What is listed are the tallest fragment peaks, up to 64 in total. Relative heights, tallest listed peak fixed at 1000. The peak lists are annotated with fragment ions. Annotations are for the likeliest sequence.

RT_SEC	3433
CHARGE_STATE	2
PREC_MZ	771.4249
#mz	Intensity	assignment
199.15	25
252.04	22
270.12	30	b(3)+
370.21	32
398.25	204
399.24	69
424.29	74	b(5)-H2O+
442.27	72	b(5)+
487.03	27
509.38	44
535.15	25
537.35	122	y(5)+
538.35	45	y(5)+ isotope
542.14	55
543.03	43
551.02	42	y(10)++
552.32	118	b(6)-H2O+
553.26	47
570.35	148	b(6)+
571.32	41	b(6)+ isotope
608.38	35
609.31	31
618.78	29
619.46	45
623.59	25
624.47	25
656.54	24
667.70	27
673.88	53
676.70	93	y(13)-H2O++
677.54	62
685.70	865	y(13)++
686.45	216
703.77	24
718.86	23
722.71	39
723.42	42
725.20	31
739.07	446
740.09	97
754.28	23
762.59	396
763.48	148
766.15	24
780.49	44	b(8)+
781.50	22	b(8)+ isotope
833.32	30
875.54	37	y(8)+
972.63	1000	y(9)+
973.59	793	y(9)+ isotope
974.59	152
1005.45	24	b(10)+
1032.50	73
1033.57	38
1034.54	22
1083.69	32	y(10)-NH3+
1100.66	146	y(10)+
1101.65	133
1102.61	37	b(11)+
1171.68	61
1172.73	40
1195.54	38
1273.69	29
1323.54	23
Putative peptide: ATPTAQPLPQPPAPR (99%)
Mods: none
Chemical formula: C69H112N20O20
Error: -0.6 ppm
Matched intensity: 55%
Bonds covered: 8 of 14
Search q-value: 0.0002
Protein match: Splicing factor, arginine/serine-rich 19 (SCAF1, Q9H7N4)
Protein positions: 425-439

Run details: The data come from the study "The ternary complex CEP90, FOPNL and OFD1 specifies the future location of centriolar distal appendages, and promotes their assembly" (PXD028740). Taxon: Homo sapiens. Recorded for this sample: strain: HEK293 Flp-In T-REx; material: centrosome-nucleus complexes; extract: streptavidin pull-down (BioID). Proteolysis was carried out with trypsin. The instrument in this experiment was Orbitrap Fusion; ions were fragmented by CID. Expect fragment mass errors of up to 0.5 m/z.